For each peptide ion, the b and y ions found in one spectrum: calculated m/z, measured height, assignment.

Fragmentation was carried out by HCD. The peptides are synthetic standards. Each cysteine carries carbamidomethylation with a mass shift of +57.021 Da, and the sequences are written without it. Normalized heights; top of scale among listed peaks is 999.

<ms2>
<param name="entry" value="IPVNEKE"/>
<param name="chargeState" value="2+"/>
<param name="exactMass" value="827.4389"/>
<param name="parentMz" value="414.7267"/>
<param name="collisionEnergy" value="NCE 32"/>
<m_z>148.060 211.144 276.155 358.185 405.198 519.241 618.309 715.362</m_z>
<ab>200 70 370 999 110 579 440 579</ab>
<ion>"y1" "b2" "y2" "y6^2+" "y3" "y4" "y5" "y6"</ion>
</ms2>

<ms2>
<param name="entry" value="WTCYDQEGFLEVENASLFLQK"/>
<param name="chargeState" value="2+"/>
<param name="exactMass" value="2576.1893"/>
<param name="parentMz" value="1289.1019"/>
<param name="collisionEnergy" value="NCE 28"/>
<m_z>147.113 275.171 288.134 388.255 448.165 535.324 611.228 648.408 726.255 735.440 806.477 854.314 920.520 926.478 983.356 1040.378 1049.563 1145.538 1148.631 1187.446 1196.062 1277.674 1300.530 1390.758 1429.573 1528.641 1537.826 1594.848 1657.684 1723.890</m_z>
<ab>104 354 125 728 250 958 125 312 333 687 312 250 624 42 458 104 999 187 791 208 42 916 187 687 146 42 104 479 42 104</ab>
<ion>"y1" "y2" "b2" "y3" "b3" "y4" "b4" "y5" "b5" "y6" "y7" "b6" "y8" "y16^2+" "b7" "b8" "y9" "y19^2+" "y10" "b9" "y20^2+" "y11" "b10" "y12" "b11" "b12" "y13" "y14" "b13" "y15"</ion>
</ms2>

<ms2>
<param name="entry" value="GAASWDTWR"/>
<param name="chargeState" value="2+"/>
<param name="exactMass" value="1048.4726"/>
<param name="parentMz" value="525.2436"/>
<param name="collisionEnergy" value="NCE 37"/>
<m_z>129.066 175.119 200.103 287.135 361.198 382.180 462.246 577.273 763.352 850.384 921.421</m_z>
<ab>829 340 300 70 160 30 909 999 669 719 330</ab>
<ion>"b2" "y1" "b3" "b4" "y2" "y5^2+" "y3" "y4" "y5" "y6" "y7"</ion>
</ms2>

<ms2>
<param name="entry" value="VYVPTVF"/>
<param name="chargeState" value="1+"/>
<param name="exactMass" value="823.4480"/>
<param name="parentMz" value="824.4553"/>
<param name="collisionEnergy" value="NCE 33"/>
<m_z>166.086 263.139 265.155 362.207 366.202 463.255 560.308 562.324 659.376</m_z>
<ab>40 549 370 120 70 999 70 70 20</ab>
<ion>"y1" "b2" "y2" "b3" "y3" "y4" "b5" "y5" "b6"</ion>
</ms2>

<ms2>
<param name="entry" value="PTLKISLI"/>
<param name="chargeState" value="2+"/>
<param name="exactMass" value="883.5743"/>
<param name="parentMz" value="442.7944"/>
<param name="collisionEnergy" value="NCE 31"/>
<m_z>132.102 199.108 245.186 312.192 320.705 440.287 553.371 573.397 640.403 686.481 753.487 787.529</m_z>
<ab>999 400 320 210 200 330 310 370 420 320 400 470</ab>
<ion>"y1" "b2" "y2" "b3" "b6^2+" "b4" "b5" "y5" "b6" "y6" "b7" "y7"</ion>
</ms2>

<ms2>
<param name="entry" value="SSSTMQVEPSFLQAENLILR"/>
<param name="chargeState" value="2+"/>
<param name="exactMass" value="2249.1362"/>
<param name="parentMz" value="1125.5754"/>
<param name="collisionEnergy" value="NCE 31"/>
<m_z>175.071 175.119 288.203 363.151 401.287 494.192 622.250 628.414 700.898 721.319 757.457 828.494 956.552 1069.636 1216.705 1303.737 1400.790 1529.832 1628.901 1756.959</m_z>
<ab>20 40 30 20 20 30 20 40 20 30 30 70 60 70 40 40 999 440 180 90</ab>
<ion>"b2" "y1" "y2" "b4" "y3" "b5" "b6" "y5" "y12^2+" "b7" "y6" "y7" "y8" "y9" "y10" "y11" "y12" "y13" "y14" "y15"</ion>
</ms2>

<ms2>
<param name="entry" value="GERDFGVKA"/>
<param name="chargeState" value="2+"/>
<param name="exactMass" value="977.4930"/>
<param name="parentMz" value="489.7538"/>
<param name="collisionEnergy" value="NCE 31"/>
<m_z>218.150 343.172 445.230 458.199 521.308 605.268 662.289 761.358 889.453</m_z>
<ab>348 22 22 157 34 45 494 999 11</ab>
<ion>"y2" "b3" "b8^2+" "b4" "y5" "b5" "b6" "b7" "b8"</ion>
</ms2>

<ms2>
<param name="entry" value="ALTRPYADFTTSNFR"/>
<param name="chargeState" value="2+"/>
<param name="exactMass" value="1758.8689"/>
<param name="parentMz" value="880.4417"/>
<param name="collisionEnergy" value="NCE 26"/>
<m_z>175.119 185.128 322.187 442.277 523.262 624.310 659.807 773.430 788.381 793.386 872.426 888.457 987.453 1035.526 1058.490 1136.573 1237.621 1318.606 1438.696 1585.765</m_z>
<ab>120 30 40 270 30 30 100 60 40 50 999 919 50 60 40 50 70 450 70 70</ab>
<ion>"y1" "b2" "y2" "b4" "y4" "y5" "y11^2+" "b7" "y13^2+" "b14^2+" "y7" "b8" "y8" "b9" "y9" "b10" "b11" "y11" "b13" "b14"</ion>
</ms2>

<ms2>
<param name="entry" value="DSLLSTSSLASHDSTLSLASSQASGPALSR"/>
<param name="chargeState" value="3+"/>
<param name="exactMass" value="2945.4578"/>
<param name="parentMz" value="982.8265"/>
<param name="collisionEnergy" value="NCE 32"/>
<m_z>175.119 203.066 262.151 272.166 316.150 375.235 429.234 543.325 600.346 687.378 751.852 758.416 851.910 886.474 943.971 973.506 975.499 1060.538 1062.531 1131.575 1165.583 1244.659 1259.623 1331.691 1401.649</m_z>
<ab>210 120 350 60 549 100 180 310 689 999 70 849 60 300 80 470 60 729 130 569 70 90 230 240 80</ab>
<ion>"y1" "b2" "y2" "y5^2+" "b3" "y3" "b4" "y5" "y6" "y7" "b15^2+" "y8" "b17^2+" "y9" "b19^2+" "y10" "b10" "y11" "b11" "y12" "y24^2+" "y13" "y26^2+" "y14" "b14"</ion>
</ms2>

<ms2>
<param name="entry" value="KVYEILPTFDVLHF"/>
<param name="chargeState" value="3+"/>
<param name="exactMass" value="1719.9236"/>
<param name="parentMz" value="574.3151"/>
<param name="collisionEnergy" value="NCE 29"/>
<m_z>166.086 228.171 303.145 373.726 389.200 391.234 416.229 422.252 472.776 488.250 515.298 520.277 544.792 630.325 633.361 746.445 777.393 878.441 944.545 975.493</m_z>
<ab>30 20 170 30 50 10 80 10 20 999 70 160 50 180 909 619 210 140 50 370</ab>
<ion>"y1" "b2" "y2" "b6^2+" "y6^2+" "b3" "y3" "b7^2+" "b8^2+" "y8^2+" "y4" "b4" "y9^2+" "y5" "b5" "b6" "y6" "y7" "b8" "y8"</ion>
</ms2>

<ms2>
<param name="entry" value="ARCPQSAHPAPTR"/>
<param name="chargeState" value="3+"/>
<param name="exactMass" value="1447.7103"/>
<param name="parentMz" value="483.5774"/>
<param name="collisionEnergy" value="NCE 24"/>
<m_z>175.119 271.158 339.688 350.663 373.219 386.182 444.257 454.711 503.238 531.278 538.756 541.309 611.293 613.287 637.807 678.368 700.320 771.357 836.437 908.416</m_z>
<ab>30 170 120 20 70 40 40 729 20 20 50 999 60 30 30 60 20 400 30 130</ab>
<ion>"y1" "y5^2+" "y6^2+" "b6^2+" "y3" "b7^2+" "y4" "b8^2+" "b9^2+" "y10^2+" "b10^2+" "y5" "y11^2+" "b5" "b12^2+" "y6" "b6" "b7" "y8" "b8"</ion>
</ms2>

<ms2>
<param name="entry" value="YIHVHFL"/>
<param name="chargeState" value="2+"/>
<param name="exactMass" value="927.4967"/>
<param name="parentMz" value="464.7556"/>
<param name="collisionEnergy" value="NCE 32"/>
<m_z>132.102 257.145 277.155 279.170 325.674 326.682 383.224 399.208 414.214 416.229 513.282 515.298 650.341 652.357 765.441 797.409</m_z>
<ab>90 120 70 370 130 579 160 50 529 999 260 230 300 529 70 30</ab>
<ion>"y1" "b4^2+" "b2" "y2" "b5^2+" "y5^2+" "y6^2+" "b6^2+" "b3" "y3" "b4" "y4" "b5" "y5" "y6" "b6"</ion>
</ms2>

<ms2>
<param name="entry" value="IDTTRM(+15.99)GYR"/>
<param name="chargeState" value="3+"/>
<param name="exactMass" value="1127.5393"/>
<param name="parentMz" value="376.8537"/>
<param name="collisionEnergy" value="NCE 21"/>
<m_z>229.118 400.198 450.721 508.235</m_z>
<ab>60 30 440 999</ab>
<ion>"b2" "y6^2+" "y7^2+" "y8^2+"</ion>
</ms2>

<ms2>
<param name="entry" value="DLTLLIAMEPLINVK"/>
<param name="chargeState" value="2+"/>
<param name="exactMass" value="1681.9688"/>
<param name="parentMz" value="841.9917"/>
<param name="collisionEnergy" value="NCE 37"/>
<m_z>147.113 229.118 330.166 360.224 443.250 473.308 556.334 683.445 943.528 1014.565</m_z>
<ab>490 309 999 527 182 254 145 672 200 218</ab>
<ion>"y1" "b2" "b3" "y3" "b4" "y4" "b5" "y6" "y8" "y9"</ion>
</ms2>